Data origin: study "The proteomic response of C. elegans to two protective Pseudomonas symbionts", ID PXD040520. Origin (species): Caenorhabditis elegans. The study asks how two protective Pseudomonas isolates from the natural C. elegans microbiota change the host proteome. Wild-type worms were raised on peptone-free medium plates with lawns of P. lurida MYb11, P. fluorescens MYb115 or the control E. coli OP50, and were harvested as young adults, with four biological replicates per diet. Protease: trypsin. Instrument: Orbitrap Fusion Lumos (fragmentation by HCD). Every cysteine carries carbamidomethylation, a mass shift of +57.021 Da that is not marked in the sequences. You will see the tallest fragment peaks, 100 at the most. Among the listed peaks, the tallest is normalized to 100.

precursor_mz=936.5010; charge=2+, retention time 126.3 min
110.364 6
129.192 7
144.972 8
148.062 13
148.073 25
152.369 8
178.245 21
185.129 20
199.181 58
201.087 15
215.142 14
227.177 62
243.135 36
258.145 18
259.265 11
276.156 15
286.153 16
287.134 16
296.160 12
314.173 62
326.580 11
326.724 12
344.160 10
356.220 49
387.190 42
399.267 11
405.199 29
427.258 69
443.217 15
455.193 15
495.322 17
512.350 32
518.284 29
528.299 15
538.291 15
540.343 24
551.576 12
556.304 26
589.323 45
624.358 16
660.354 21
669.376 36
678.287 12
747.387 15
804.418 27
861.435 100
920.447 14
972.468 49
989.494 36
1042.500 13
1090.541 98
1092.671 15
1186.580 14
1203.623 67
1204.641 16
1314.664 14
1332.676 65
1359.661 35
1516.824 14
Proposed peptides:
- LLEALELTQGGSAAIEEK, 0.99
Chemical formula: C81H138N20O30 | Calculated monoisotopic mass: 1870.9888 Da | Precursor error: -0.7 ppm | Explained intensity: 76% | Bond coverage: 15 of 17 | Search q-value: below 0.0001 | Protein's organism: Caenorhabditis elegans | Order not fixed by the main ion series: E17-K18
Fragment ions: AL internal = 185.129 | a2 = 199.181 | EA internal = 201.087 | LT internal = 215.142 | b2 = 227.177 | LE internal = 243.135 | y2-H2O = 258.145 | y2 = 276.156 | TQG internal = 287.134 | LEA-H2O internal = 296.160 | LEA internal = 314.173 | TQGG internal = 344.160 | b3 = 356.220 | y3-H2O = 387.190 | y3 = 405.199 | b4 = 427.258 | EALE internal = 443.217 | a5 = 512.350 | y4 = 518.284 | b5 = 540.343 | y5 = 589.323 | y6 = 660.354 | b6 = 669.376 | y7 = 747.387 | y8 = 804.418 | y9 = 861.435 | y10-NH3 = 972.468 | y10 = 989.494 | y11 = 1090.541 | y12-NH3 = 1186.580 | y12 = 1203.623 | y13-H2O = 1314.664 | y13 = 1332.676